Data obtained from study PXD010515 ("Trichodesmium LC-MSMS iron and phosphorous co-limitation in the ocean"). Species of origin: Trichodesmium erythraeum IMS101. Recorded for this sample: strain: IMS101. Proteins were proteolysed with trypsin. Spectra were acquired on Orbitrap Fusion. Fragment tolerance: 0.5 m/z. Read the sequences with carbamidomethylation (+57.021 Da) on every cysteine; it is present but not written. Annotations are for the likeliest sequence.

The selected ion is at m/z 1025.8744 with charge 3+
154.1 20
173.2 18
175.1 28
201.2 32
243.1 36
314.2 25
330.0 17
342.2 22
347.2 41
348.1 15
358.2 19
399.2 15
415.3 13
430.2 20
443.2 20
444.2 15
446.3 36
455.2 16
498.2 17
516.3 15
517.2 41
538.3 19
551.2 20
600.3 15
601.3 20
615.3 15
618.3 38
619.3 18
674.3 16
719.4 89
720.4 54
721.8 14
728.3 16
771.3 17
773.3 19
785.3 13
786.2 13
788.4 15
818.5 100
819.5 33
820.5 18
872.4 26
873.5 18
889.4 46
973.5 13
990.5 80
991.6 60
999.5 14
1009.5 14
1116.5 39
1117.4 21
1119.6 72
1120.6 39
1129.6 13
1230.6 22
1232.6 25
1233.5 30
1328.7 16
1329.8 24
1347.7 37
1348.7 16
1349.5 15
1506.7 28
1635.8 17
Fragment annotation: 175.1 y_1 +R, 347.2 y_3 +TA, 446.3 y_4 +V, 517.2 y_5 +A, 618.3 y_6 +T, 719.4 y_7 +T, 818.5 y_8 +V, 889.4 y_9 +A, 990.5 y_10 +T, 1119.6 y_11 +E, 1232.6 y_12 +L, 1347.7 y_13 +D, 674.3 y_13 2+, 201.2 b_2 +TV, 314.2 b_3 +L, 443.2 b_4 +E, 872.4 b_9, 1116.5 b_11 +PF, 1328.7 b_13 +IV, 786.2 b_15 2+ +LE, 1129.6 b_22 2+, 600.3 y_6-H2O, 601.3 y_6-NH3, 973.5 y_10-NH3, 1329.8 y_13-H2O, 538.3 b_5-H2O, 173.2 a_2, 619.3 y_6 M+1, 720.4 y_7 M+1, 819.5 y_8 M+1, 873.5 b_9 M+1, 991.6 y_10 M+1, 1117.4 b_11 M+1, 1120.6 y_11 M+1, 1348.7 y_13 M+1
Peptide: TVLELGGSDPFIVLESADLETAVTTAVTAR
Confidence: secure
Error: -0.3 ppm
Intensity explained: 70%
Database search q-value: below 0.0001
Precursor neutral mass: 3074.601 Da